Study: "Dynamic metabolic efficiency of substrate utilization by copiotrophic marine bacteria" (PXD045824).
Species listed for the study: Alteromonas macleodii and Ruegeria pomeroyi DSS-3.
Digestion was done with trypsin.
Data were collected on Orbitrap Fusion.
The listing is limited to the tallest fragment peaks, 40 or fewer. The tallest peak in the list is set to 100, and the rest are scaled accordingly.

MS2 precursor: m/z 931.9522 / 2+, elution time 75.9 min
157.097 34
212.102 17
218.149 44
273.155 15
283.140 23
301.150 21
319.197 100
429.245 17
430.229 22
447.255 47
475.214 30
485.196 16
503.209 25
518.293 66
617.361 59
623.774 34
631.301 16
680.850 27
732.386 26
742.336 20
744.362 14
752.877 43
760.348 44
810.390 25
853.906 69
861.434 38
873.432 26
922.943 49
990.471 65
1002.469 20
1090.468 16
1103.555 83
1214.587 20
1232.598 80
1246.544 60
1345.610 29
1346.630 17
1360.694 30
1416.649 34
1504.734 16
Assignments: y2 = 218.149; y3 = 319.197; y4 = 447.255; y5 = 518.293; y6 = 617.361; y7 = 732.386; y8 = 861.434; y9 = 990.471; y10 = 1103.555; y11 = 1232.598; y12 = 1360.694; y12++ = 680.850; y14 = 1504.734; y14++ = 752.877; y15++ = 810.390; y16++ = 853.906; b2 = 157.097; b6 = 503.209; b7 = 631.301; b8 = 760.348; b9 = 873.432; b10 = 1002.469; b12 = 1246.544; b12++ = 623.774; b13 = 1345.610; b14 = 1416.649; y4-H2O = 429.245; y4-NH3 = 430.229; y11-H2O = 1214.587; y14-NH3++ = 744.362; b6-H2O = 485.196; b8-H2O = 742.336; a6 = 475.214; parent-H2O++ = 922.943; internal-GSK = 273.155; internal-AQT-H2O = 283.140; internal-AQT = 301.150
Likeliest peptide: GVSDGSKELEEDVAQTAK [secure, 99%]
Mods: none
Formula: C76H127N21O33
Calculated mass: 1861.8905 Da
Precursor mass error: -0.4 ppm
Explained intensity: 96%
Cleavages seen: 14 of 17
Protein: Sec-independent protein translocase protein TatA (tatA, Q5LQ13)
Position in protein: 43-60
Taxon: Ruegeria pomeroyi
Measured neutral mass: 1861.890 Da